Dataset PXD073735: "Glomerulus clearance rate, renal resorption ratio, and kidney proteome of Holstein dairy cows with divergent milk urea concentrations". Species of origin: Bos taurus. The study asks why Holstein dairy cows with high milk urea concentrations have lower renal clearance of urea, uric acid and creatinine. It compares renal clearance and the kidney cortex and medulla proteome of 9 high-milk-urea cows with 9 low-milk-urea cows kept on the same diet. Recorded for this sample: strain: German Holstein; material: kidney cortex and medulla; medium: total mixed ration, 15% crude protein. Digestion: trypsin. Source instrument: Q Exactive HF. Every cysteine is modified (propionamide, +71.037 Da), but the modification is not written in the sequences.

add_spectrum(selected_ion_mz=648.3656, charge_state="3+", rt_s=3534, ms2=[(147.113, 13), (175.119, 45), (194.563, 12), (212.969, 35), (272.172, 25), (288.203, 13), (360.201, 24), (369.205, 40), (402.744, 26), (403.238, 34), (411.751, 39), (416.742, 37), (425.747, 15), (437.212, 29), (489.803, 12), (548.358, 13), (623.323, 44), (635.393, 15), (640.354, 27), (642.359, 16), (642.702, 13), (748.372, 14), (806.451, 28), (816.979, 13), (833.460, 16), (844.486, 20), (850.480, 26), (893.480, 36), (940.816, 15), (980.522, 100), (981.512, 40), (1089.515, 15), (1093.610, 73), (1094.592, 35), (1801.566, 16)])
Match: QQLRNPIISSGNSLFLR, very high
Elemental formula: C85H143N27O25
Calculated mass: 1942.0748 Da
Explained intensity: 60%
Bond coverage: 10 of 16
Protein: Cubilin (CUBN, F1MKV7)
Species: Bos taurus
Precursor neutral mass: 1942.075 Da
Marked peaks: 175.12: y1; 288.20: y2; 360.20: b6-H2O++; 369.21: b6++; 416.74: b7-H2O++; 425.75: b7++; 548.36: y4; 623.32: b5-NH3; 635.39: y5; 640.35: b5; 642.36: prec-H2O+++; 642.70: prec-NH3+++; 806.45: y7; 833.46: b7-NH3; 850.48: b7; 893.48: y8; 980.52: y9; 1093.61: y10